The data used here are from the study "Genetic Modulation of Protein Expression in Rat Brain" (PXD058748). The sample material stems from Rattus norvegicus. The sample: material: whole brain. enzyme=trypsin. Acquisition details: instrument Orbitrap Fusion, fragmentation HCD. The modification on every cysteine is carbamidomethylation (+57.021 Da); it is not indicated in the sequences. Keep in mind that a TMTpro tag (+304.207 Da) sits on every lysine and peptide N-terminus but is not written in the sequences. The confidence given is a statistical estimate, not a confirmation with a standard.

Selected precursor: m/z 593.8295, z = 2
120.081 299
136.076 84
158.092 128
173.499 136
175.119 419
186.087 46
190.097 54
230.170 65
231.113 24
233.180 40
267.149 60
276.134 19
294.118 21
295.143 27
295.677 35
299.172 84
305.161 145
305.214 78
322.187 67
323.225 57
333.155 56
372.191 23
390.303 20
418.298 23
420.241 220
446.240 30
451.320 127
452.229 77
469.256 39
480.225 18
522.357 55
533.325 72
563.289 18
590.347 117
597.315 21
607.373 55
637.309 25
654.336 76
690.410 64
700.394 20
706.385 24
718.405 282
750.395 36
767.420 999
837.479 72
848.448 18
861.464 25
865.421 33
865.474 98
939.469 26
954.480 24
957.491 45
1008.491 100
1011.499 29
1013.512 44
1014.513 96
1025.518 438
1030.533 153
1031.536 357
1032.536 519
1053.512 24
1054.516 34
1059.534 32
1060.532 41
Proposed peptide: DVAQFFR - 95%
Mods: only the fixed ones
Elemental formula: C49[13C]7H84N12[15N]2O14
Calculated monoisotopic mass: 1185.6467 Da
Mass error: -1.9 ppm
Matched intensity: 52%
Bond coverage: 5 of 6
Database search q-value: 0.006
Neutral mass: 1185.644 Da
Order not fixed by the main ion series: V2-A3
Fragment assignments:
- y6, 767.420
- y1, 175.119
- imm. F, 120.081
- b4, 718.405
- b1, 420.241
- y2-NH3, 305.161
- y1-NH3, 158.092
- b3, 590.347
- b5, 865.474
- internal-VAQ, 299.172
- tag ion, 305.214
- y3-NH3, 452.229
- a5, 837.479
- y2, 322.187
- a4, 690.410
- internal-FF-CO, 267.149
- y3, 469.256
- y6-NH3, 750.395
- internal-VAQF, 446.240
- internal-FF, 295.143
- y4, 597.315
- b4-H2O, 700.394
- internal-QF, 276.134
- b5-NH3, 848.448